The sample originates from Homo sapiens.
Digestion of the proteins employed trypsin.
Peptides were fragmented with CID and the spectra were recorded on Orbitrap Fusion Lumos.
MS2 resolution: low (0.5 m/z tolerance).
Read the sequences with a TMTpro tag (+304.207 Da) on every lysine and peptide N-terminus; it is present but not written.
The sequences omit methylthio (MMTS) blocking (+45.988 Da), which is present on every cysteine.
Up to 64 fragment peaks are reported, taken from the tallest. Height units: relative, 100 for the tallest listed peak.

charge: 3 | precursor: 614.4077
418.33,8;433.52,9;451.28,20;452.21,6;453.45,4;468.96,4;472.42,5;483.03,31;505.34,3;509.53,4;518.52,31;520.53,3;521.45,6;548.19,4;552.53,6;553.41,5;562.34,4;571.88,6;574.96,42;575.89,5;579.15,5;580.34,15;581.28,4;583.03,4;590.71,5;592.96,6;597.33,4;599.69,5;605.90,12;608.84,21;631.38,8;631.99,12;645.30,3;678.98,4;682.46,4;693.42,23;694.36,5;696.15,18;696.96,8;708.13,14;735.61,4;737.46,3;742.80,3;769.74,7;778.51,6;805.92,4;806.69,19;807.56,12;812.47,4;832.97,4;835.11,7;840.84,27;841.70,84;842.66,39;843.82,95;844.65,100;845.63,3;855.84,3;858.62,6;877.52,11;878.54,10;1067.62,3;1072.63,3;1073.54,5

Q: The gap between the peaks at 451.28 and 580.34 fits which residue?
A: A residue mass of 129.04, that of glutamate (E), matches the observed gap of 129.06.

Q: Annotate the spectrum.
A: y1 = 451.28 | y2 = 580.34 | y3 = 693.42 | y5 = 877.52 | b1 = 737.46 | b2^2+ = 433.52 | b3^2+ = 483.03 | b4^2+ = 518.52 | b5^2+ = 574.96 | b6^2+ = 631.38 | b7^2+ = 696.15 | y2-18 = 562.34 | y1 isotope = 452.21 | y2 isotope = 581.28 | y3 isotope = 694.36

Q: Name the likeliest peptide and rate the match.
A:
1. KQVAIIEK - 0.99

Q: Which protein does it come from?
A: Serine/threonine-protein kinase TAO3 (TAOK3, Q9H2K8), residues 514 to 521.

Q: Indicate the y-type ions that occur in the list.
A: y1, y2, y3 and y5.

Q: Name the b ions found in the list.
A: b1, b2, b3, b4, b5, b6 and b7.

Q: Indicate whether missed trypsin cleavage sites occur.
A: The chain stayed uncut after K1, which makes 1.